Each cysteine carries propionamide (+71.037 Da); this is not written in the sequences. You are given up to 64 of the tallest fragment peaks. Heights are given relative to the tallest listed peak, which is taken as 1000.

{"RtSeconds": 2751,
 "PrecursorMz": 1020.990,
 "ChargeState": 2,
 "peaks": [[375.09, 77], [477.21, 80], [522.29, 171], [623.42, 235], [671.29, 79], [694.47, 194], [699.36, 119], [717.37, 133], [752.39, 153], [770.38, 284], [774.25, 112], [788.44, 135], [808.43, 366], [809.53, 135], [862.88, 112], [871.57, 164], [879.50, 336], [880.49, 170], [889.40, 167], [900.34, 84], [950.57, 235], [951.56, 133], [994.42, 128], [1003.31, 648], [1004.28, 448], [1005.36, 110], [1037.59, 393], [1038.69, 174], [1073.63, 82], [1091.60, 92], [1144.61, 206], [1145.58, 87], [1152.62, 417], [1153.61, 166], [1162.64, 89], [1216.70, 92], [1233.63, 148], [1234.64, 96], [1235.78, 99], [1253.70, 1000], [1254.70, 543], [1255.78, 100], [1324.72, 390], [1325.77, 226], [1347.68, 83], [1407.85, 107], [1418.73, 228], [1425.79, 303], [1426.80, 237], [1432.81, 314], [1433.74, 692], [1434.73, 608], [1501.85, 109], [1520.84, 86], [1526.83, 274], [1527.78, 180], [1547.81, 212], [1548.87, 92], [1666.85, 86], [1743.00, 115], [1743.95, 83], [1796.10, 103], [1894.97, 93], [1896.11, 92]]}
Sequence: AGAVSETTATDSAANATFEVK [0.99]
Mods: none
Elemental formula: C85H137N23O35
Calculated mass: 2039.9647 Da
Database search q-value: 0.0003
From protein: Hemagglutinin/adhesin cwpV (cwpV, Q188W0)
Order not fixed by the main ion series: A1-V4, S5-E6, E19-V20
Assigned peaks:
mz,ion
522.29,y4
623.42,y5
694.47,y6
699.36,b8-H2O
717.37,b8
770.38,b9-H2O
788.44,b9
808.43,y7
809.53,y7 13C
871.57,b10-H2O
879.50,y8
880.49,y8 13C
889.40,b10
950.57,y9
951.56,y9 13C
1037.59,y10
1038.69,y10 13C
1073.63,b12-H2O
1091.60,b12
1144.61,b13-H2O
1145.58,b13-H2O 13C
1152.62,y11
1153.61,y11 13C
1162.64,b13
1233.63,b14
1234.64,b14 13C
1253.70,y12
1254.70,y12 13C
1324.72,y13
1325.77,y13 13C
1347.68,b15
1418.73,b16
1425.79,y14
1426.80,y14 13C
1501.85,b17-H2O
1526.83,y15
1527.78,y15 13C
1666.85,b18
1743.00,y17
1743.95,y17 13C
1894.97,b20
1896.11,b20 13C

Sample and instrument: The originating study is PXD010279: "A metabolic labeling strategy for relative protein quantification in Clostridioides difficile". Organism of origin: Clostridioides difficile 630. Recorded for this sample: strain: 630Δerm; material: cells; extract: cytosolic protein fraction; medium: brain heart infusion (BHI) complex medium; time: late exponential phase; internal standard: 15N-labelled cells grown on 15N-CDCM. The protein sample was treated with trypsin for digestion. These are CID spectra acquired on LTQ Orbitrap Velos. Expect fragment mass errors of up to 0.5 m/z.